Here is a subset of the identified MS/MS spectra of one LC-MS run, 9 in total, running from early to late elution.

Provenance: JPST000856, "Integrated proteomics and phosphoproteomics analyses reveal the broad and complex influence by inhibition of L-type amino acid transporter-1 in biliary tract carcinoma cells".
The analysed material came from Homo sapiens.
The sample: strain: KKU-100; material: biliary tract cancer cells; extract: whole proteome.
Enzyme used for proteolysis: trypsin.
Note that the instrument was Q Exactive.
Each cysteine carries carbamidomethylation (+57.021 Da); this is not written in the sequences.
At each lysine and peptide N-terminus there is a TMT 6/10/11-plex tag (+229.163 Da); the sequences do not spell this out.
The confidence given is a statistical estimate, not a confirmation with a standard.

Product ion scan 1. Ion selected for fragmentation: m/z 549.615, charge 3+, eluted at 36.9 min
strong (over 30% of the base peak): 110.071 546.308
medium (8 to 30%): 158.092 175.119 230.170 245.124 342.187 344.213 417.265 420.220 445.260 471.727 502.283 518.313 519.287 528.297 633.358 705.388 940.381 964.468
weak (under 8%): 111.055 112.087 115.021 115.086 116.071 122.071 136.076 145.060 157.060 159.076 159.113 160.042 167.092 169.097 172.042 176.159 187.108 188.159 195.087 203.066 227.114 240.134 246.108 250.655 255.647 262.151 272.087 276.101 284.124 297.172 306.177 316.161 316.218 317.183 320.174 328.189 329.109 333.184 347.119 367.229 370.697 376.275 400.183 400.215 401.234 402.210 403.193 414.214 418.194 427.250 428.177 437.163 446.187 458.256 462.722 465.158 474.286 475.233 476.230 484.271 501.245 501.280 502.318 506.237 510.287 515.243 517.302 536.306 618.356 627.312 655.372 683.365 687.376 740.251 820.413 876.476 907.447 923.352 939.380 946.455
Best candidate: NTTHGSDSVVSASR
Estimated confidence: 0.99
Intensity explained: 72%
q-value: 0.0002
Order taken from the database: none
Peak assignments: {"y1": 175.119, "y2": 262.151, "y3": 333.184, "y4": 420.220, "y5": 519.287, "y6": 618.356, "y7": 705.388, "y8": 820.413, "y9": 907.447, "y10": 964.468, "b1": 344.213, "b2": 445.260, "b3": 546.308, "b4": 683.365, "b4^2": 342.187, "b5^2": 370.697, "b6^2": 414.214, "b7^2": 471.727, "b8^2": 515.243, "y1-NH3": 158.092, "y2-NH3": 245.124, "y3-NH3": 316.161, "y4-H2O": 402.210, "y4-NH3": 403.193, "y5-H2O": 501.280, "y7-H2O": 687.376, "y10-H2O": 946.455, "b2-H2O": 427.250, "b3-H2O": 528.297, "b7-H2O^2": 462.722, "b8-H2O^2": 506.237, "a1": 316.218, "a2": 417.265, "a3": 518.313, "a4": 655.372, "internal GS": 145.060, "internal SA": 159.076, "internal SV-CO": 159.113, "internal HG-CO": 167.092, "internal SV-H2O": 169.097, "internal SV": 187.108, "internal HG": 195.087, "internal SD": 203.066, "internal SAS": 246.108, "internal GSDS": 347.119, "Imm-H": 110.071, "Imm-R-NH3": 112.087, "cleaved tag": 230.170}

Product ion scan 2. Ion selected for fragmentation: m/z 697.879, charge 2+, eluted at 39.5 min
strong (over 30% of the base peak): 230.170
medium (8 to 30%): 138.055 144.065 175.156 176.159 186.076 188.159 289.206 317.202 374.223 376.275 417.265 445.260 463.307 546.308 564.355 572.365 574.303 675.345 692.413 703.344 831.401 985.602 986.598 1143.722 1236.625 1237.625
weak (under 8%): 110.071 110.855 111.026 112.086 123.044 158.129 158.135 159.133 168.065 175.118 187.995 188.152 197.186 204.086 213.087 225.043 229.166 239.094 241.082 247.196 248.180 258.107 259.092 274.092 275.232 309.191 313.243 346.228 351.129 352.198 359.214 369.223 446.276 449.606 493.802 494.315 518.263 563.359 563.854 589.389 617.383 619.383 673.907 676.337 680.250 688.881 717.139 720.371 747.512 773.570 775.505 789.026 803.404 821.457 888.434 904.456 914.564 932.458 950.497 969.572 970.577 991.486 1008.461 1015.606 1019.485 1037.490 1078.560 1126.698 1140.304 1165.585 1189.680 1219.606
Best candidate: SGAEEQTSK
Estimated confidence: 0.99
Intensity explained: 46%
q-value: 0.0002
Order taken from the database: none
Peak assignments: {"y1": 376.275, "y2": 463.307, "y3": 564.355, "y4": 692.413, "y5": 821.457, "y6": 950.497, "y8": 1078.560, "b1": 317.202, "b2": 374.223, "b3": 445.260, "b4": 574.303, "b5": 703.344, "b6": 831.401, "b7": 932.458, "b8": 1019.485, "y2-NH3": 446.276, "a1": 289.206, "a2": 346.228, "a3": 417.265, "a4": 546.308, "a6": 803.404, "a7": 904.456, "a8": 991.486, "internal GAE": 258.107, "cleaved tag": 230.170}

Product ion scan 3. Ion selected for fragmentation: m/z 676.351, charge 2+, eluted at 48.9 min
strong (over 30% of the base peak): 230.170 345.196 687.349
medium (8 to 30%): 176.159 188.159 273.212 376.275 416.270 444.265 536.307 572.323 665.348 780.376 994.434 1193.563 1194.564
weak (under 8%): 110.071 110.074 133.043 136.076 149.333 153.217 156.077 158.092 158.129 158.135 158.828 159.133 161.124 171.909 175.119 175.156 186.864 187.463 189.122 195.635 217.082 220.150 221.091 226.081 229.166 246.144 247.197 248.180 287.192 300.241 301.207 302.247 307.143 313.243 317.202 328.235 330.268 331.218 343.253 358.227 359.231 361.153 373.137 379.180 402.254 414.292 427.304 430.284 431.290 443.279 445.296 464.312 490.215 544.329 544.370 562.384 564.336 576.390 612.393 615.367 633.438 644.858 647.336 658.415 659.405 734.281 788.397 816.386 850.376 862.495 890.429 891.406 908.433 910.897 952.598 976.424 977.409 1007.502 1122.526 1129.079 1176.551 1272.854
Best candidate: DVQDECK
Estimated confidence: 0.99
Intensity explained: 57%
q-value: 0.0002
Order taken from the database: none
Peak assignments: {"y1": 376.275, "y2": 536.307, "y3": 665.348, "y4": 780.376, "y5": 908.433, "y6": 1007.502, "b1": 345.196, "b2": 444.265, "b3": 572.323, "b4": 687.349, "b5": 816.386, "b6": 976.424, "y3-H2O": 647.336, "y5-H2O": 890.429, "y5-NH3": 891.406, "a1": 317.202, "a2": 416.270, "a3": 544.329, "a5": 788.397, "internal QDE": 373.137, "Imm-C(cam)": 133.043, "cleaved tag": 230.170}

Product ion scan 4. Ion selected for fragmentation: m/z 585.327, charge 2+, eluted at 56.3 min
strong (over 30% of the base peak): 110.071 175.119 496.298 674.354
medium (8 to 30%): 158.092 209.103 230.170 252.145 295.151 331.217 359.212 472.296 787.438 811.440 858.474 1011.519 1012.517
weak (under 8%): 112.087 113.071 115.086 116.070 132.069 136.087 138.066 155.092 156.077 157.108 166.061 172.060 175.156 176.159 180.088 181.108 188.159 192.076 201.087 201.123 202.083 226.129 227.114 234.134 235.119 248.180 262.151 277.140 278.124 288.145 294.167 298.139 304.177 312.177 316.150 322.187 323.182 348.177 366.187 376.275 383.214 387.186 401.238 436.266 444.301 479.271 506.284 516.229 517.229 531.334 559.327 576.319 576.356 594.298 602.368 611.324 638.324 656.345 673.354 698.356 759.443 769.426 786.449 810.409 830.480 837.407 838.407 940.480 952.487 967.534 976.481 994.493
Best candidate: ELSDIAHR
Estimated confidence: 0.99
Intensity explained: 75%
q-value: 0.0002
Order taken from the database: none
Peak assignments: {"y1": 175.119, "y2": 312.177, "y3": 383.214, "y4": 496.298, "y5": 611.324, "y6": 698.356, "y7": 811.440, "b1": 359.212, "b2": 472.296, "b3": 559.327, "b4": 674.354, "b5": 787.438, "b6": 858.474, "y1-H2O": 157.108, "y1-NH3": 158.092, "y2-H2O": 294.167, "y2-NH3": 295.151, "y3-NH3": 366.187, "y4-NH3": 479.271, "y5-NH3": 594.298, "b4-H2O": 656.345, "b5-H2O": 769.426, "a1": 331.217, "a2": 444.301, "a3": 531.334, "a5": 759.443, "a6": 830.480, "parent-H2O^2": 576.319, "internal AH-CO": 181.108, "internal LS": 201.123, "internal AH": 209.103, "internal LSD-H2O": 298.139, "internal LSD": 316.150, "internal IAH": 322.187, "internal SDIA": 387.186, "Imm-H": 110.071, "Imm-R-NH3": 112.087, "cleaved tag": 230.170}

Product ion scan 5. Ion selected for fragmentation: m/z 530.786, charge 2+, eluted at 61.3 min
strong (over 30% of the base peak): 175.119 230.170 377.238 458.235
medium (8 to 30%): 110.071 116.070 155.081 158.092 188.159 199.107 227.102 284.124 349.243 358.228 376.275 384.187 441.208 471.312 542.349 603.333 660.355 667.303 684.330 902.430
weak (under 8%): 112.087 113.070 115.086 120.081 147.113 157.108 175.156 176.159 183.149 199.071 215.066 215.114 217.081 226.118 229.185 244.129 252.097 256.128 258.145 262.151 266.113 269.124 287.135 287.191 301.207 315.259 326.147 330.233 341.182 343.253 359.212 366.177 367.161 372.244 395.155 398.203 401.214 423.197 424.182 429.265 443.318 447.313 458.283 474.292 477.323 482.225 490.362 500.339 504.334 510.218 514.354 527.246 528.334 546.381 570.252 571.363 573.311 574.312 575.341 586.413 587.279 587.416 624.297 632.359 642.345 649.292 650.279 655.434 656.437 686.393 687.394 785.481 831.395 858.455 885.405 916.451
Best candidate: FPEGPER
Estimated confidence: 0.98
Intensity explained: 55%
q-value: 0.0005
Order taken from the database: P5-E6
Peak assignments: {"y1": 175.119, "y3": 401.214, "y4": 458.235, "y5": 587.279, "y6": 684.330, "b1": 377.238, "b2": 474.292, "b3": 603.333, "b4": 660.355, "y1-H2O": 157.108, "y1-NH3": 158.092, "y2-NH3": 287.135, "y3-NH3": 384.187, "y4-NH3": 441.208, "y5-NH3": 570.252, "y6-NH3": 667.303, "b4-H2O": 642.345, "a1": 349.243, "a3": 575.341, "a4": 632.359, "internal PEG-H2O": 266.113, "internal PEG": 284.124, "internal PEGPE": 510.218, "Imm-R-NH3": 112.087, "Imm-F": 120.081, "cleaved tag": 230.170}

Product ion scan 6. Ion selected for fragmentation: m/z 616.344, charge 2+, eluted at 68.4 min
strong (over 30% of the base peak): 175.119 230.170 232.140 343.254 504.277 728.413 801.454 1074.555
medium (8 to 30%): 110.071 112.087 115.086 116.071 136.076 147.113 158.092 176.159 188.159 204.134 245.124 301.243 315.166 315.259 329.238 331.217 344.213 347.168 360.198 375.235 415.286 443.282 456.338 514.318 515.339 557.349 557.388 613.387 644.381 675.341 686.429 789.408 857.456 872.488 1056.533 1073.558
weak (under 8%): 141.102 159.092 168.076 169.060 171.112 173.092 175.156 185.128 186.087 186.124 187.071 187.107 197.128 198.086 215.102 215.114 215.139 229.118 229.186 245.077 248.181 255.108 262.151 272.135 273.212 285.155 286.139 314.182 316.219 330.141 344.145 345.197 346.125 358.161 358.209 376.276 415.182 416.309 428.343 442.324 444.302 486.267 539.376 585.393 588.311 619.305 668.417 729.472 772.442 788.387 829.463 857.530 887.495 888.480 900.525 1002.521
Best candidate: NVAVDELSR
Estimated confidence: 0.99
Intensity explained: 40%
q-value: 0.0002
Order taken from the database: none
Peak assignments: {"y1": 175.119, "y2": 262.151, "y3": 375.235, "y4": 504.277, "y5": 619.305, "y7": 789.408, "y8": 888.480, "b1": 344.213, "b2": 443.282, "b3": 514.318, "b4": 613.387, "b5": 728.413, "b6": 857.456, "y1-NH3": 158.092, "y2-NH3": 245.124, "y3-NH3": 358.209, "y4-H2O": 486.267, "a1": 316.219, "a2": 415.286, "a4": 585.393, "a6": 829.463, "internal AVD": 286.139, "internal VDE": 344.145, "internal DEL": 358.161, "internal AVDE": 415.182, "Imm-R-NH3": 112.087, "cleaved tag": 230.170}

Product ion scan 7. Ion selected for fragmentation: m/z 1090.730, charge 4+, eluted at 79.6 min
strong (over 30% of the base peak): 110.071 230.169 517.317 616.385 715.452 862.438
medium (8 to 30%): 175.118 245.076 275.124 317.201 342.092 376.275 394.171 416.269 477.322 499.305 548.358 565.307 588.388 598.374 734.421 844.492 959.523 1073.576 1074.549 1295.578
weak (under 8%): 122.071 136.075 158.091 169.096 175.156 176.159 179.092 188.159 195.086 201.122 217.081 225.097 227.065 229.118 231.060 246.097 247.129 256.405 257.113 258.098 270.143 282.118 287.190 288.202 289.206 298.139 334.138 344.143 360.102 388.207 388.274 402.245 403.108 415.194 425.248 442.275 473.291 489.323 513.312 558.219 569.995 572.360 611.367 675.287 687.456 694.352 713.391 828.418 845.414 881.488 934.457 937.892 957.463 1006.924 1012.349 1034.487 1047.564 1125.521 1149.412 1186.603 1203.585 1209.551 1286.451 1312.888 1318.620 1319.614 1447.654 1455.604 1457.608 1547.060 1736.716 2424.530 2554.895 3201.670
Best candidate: SVTVVEDDEDEDGDDLLHHHHGSHCSSSGDPAEYNLR
Estimated confidence: 0.99
Intensity explained: 70%
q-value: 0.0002
Order taken from the database: D12-H21, G22-H24, G29-D30, P31-A32
Peak assignments: {"y1": 175.118, "y2": 288.202, "y3": 402.245, "y4": 565.307, "y5": 694.352, "y7": 862.438, "y9": 1034.487, "y12": 1295.578, "y13": 1455.604, "y16": 1736.716, "b1": 317.201, "b2": 416.269, "b3": 517.317, "b4": 616.385, "b5": 715.452, "b6": 844.492, "b7": 959.523, "b8": 1074.549, "b9": 1203.585, "b10": 1318.620, "b11": 1447.654, "y1-NH3": 158.091, "y7-NH3": 845.414, "b3-H2O": 499.305, "b4-H2O": 598.374, "a1": 289.206, "a2": 388.274, "a3": 489.323, "a4": 588.388, "a5": 687.456, "internal PA": 169.096, "internal HG": 195.086, "internal VT": 201.122, "internal ED-CO": 217.081, "internal SH": 225.097, "internal ED-H2O": 227.065, "internal VE": 229.118, "internal DD": 231.060, "internal ED": 245.076, "internal HH-CO": 247.129, "internal HH": 275.124, "internal HGS": 282.118, "internal PAE": 298.139, "internal EDD-H2O": 342.092, "internal VED": 344.143, "internal EDD": 360.102, "internal LHH": 388.207, "internal DGDD": 403.108, "Imm-H": 110.071, "Imm-Y": 136.075, "cleaved tag": 230.169, "b10 13C": 1319.614}

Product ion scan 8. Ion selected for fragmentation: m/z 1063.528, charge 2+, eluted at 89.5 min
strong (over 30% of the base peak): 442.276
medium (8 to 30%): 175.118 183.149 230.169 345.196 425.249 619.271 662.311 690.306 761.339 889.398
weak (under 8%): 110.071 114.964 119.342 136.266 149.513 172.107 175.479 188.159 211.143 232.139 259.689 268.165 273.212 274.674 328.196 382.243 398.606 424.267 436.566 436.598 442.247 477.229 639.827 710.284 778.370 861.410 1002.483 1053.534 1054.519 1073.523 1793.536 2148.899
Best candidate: DCGGAAQLAGPAAEADPLGR
Estimated confidence: 0.99
Intensity explained: 77%
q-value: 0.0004
Order taken from the database: C2-G4, G10-D16, P17-L18
Peak assignments: {"y1": 175.118, "y2": 232.139, "y4": 442.276, "y11": 1053.534, "b1": 345.196, "b4": 619.271, "b5": 690.306, "b6": 761.339, "b7": 889.398, "b8": 1002.483, "b9": 1073.523, "y3-NH3": 328.196, "y4-H2O": 424.267, "y4-NH3": 425.249, "a2": 477.229, "a5": 662.311, "a7": 861.410, "parent-H2O^2": 1054.519, "internal PL-CO": 183.149, "internal PL": 211.143, "internal PLG": 268.165, "cleaved tag": 230.169}

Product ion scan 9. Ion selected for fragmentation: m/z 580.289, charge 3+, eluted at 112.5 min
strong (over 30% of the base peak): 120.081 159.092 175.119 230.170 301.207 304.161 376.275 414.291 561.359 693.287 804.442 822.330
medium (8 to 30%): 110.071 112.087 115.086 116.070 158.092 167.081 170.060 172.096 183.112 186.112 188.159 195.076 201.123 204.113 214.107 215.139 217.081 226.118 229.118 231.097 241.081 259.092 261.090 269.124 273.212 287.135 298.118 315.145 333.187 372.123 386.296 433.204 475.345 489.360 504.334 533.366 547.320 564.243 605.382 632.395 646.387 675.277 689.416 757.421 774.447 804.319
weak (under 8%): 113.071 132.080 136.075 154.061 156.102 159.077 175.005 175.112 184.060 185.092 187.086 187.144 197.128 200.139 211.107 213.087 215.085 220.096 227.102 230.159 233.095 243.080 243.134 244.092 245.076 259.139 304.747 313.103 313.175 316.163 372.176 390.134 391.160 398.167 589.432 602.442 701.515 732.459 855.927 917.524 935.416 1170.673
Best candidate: ALFAGDIEEMEER
Estimated confidence: 0.99
Intensity explained: 61%
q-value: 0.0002
Order taken from the database: none
Peak assignments: {"y1": 175.119, "y2": 304.161, "y3": 433.204, "y4": 564.243, "y5": 693.287, "y6": 822.330, "y7": 935.416, "b1": 301.207, "b2": 414.291, "b3": 561.359, "b4": 632.395, "b5": 689.416, "b6": 804.442, "b7": 917.524, "y1-NH3": 158.092, "y2-NH3": 287.135, "y5-H2O": 675.277, "y6-H2O": 804.319, "a1": 273.212, "a2": 386.296, "a3": 533.366, "internal DI-CO": 201.123, "internal IE-CO": 215.139, "internal DI": 229.118, "internal EE-CO": 231.097, "internal EM-CO": 233.095, "internal EE-H2O": 241.081, "internal EM-H2O": 243.080, "internal IE": 243.134, "internal AGD": 244.092, "internal EE": 259.092, "internal EM": 261.090, "internal EEM-H2O": 372.123, "internal IEE": 372.176, "internal EEM": 390.134, "internal FAGD": 391.160, "Imm-R-NH3": 112.087, "Imm-F": 120.081, "cleaved tag": 230.170}